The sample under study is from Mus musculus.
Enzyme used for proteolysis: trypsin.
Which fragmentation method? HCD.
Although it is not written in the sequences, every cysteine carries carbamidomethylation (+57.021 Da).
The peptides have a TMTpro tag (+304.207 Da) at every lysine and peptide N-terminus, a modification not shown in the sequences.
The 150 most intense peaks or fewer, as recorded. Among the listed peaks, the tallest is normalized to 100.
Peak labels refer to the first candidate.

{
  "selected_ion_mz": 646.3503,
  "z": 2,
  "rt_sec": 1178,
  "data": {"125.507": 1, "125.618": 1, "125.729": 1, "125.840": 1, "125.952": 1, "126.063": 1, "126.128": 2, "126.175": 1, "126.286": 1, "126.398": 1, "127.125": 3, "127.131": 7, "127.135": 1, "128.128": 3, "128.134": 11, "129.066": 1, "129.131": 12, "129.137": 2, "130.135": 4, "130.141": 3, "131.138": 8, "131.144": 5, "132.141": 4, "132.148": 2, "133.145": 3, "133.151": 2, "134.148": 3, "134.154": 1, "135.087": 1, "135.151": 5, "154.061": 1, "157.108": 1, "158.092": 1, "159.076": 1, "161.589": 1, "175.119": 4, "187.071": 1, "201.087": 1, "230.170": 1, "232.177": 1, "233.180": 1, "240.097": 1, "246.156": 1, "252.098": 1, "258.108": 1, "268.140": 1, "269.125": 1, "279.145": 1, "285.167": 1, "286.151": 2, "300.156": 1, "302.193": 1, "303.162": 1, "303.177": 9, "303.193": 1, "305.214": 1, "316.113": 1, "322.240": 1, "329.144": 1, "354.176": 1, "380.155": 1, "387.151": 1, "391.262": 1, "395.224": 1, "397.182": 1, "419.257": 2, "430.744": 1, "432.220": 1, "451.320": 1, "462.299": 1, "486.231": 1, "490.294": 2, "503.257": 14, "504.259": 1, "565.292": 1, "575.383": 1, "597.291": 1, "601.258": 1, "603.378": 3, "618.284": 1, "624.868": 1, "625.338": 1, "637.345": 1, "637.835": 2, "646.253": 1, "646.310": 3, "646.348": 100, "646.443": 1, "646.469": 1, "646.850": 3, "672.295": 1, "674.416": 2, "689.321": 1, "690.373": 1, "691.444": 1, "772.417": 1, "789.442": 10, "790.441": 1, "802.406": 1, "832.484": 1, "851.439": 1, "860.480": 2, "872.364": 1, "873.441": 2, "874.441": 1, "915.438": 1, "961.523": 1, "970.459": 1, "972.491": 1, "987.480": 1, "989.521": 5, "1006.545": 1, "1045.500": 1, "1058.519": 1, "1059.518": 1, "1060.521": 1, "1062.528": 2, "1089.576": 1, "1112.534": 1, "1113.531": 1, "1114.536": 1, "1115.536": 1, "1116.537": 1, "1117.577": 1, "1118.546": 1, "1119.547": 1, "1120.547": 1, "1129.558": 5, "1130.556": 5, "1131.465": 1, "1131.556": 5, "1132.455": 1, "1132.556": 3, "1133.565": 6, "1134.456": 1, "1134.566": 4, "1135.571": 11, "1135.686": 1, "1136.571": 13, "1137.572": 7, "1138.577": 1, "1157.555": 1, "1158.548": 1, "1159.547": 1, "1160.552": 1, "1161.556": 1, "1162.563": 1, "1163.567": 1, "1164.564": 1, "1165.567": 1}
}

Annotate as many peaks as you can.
[(175.119, "y1 +R"), (303.177, "y2 +Q"), (432.220, "y3 +E"), (503.257, "y4 +A"), (618.284, "y5 +D"), (689.321, "y6 +A"), (802.406, "y7 +I"), (873.441, "y8 +A"), (419.257, "b1 +N"), (490.294, "b2 +A"), (603.378, "b3 +I"), (674.416, "b4 +A"), (789.442, "b5 +D"), (860.480, "b6 +A"), (989.521, "b7 +E"), (1117.577, "b8 +Q"), (157.108, "y1-H2O"), (158.092, "y1-NH3"), (285.167, "y2-H2O"), (286.151, "y2-NH3"), (486.231, "y4-NH3"), (601.258, "y5-NH3"), (672.295, "y6-NH3"), (772.417, "b5-NH3"), (972.491, "b7-NH3"), (391.262, "a1"), (462.299, "a2"), (575.383, "a3"), (832.484, "a6"), (961.523, "a7"), (637.345, "parent-H2O^2+"), (637.835, "parent-NH3^2+"), (646.348, "parent^2+"), (159.076, "internal-AD-CO"), (187.071, "internal-AD"), (201.087, "internal-AE"), (240.097, "internal-EQ-H2O"), (258.108, "internal-EQ"), (300.156, "internal-IAD"), (316.113, "internal-DAE"), (329.144, "internal-AEQ"), (387.151, "internal-ADAE"), (305.214, "whole tag"), (126.128, "tag reporter"), (127.125, "tag reporter"), (127.131, "tag reporter"), (127.135, "tag reporter"), (128.128, "tag reporter"), (128.134, "tag reporter"), (129.131, "tag reporter"), (129.137, "tag reporter"), (130.135, "tag reporter"), (130.141, "tag reporter"), (131.138, "tag reporter"), (131.144, "tag reporter"), (132.141, "tag reporter"), (132.148, "tag reporter"), (133.145, "tag reporter"), (133.151, "tag reporter"), (134.148, "tag reporter"), (134.154, "tag reporter"), (135.151, "tag reporter"), (504.259, "y4 isotope"), (646.850, "parent^2+ isotope"), (790.441, "b5 isotope"), (874.441, "y8 isotope")]

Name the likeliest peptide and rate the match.
- NAIADAEQR (confident)